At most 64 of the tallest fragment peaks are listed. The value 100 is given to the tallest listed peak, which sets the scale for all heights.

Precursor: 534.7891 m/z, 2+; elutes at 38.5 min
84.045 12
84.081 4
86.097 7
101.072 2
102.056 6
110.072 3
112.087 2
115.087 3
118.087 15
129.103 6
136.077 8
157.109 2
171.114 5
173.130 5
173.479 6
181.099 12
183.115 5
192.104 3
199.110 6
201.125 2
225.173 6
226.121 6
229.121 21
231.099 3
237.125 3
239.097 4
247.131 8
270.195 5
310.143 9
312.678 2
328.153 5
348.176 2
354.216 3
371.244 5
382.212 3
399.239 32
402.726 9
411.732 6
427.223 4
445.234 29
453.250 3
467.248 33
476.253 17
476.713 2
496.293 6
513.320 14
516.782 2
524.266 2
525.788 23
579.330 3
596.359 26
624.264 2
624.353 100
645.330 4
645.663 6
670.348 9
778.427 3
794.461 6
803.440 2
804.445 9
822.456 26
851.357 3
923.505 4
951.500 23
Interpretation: RLEPQPTEV
Match probability: 99%
Next best: n/a
PTMs: none
Chemical formula: C46H77N13O16
Calculated monoisotopic mass: 1067.5611 Da
Precursor error: +2.4 ppm
Cleavages seen: 7 of 8
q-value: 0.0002
Source protein: SLC2A4 regulator (SLC2A4RG, Q9NR83)
Organism: Homo sapiens
Fragment assignments:
84.045 → imm E-18
86.097 → imm L/I
101.072 → imm Q
102.056 → imm E
112.087 → imm R-17
118.087 → y1
171.114 → internal-PT-28
181.099 → internal-PT-18
199.110 → internal-PT
226.121 → internal-PQ
229.121 → y2-18
231.099 → internal-TE
247.131 → y2
270.195 → b2
310.143 → internal-PTE-18
312.678 → b5^2+
328.153 → internal-PTE
348.176 → y3
371.244 → a3
382.212 → b3-17
399.239 → b3
402.726 → b7-18^2+
411.732 → b7^2+
427.223 → y4-18
445.234 → y4
467.248 → b8-18^2+
476.253 → b8^2+
496.293 → b4
525.788 → p-18^2+
596.359 → a5
624.353 → b5
670.348 → y6
794.461 → a7
804.445 → b7-18
822.456 → b7
923.505 → a8
951.500 → b8

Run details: Sample: Homo sapiens. The spectra come from peptides that were not subjected to protease digestion. Note that the data were acquired on Orbitrap Fusion with HCD fragmentation.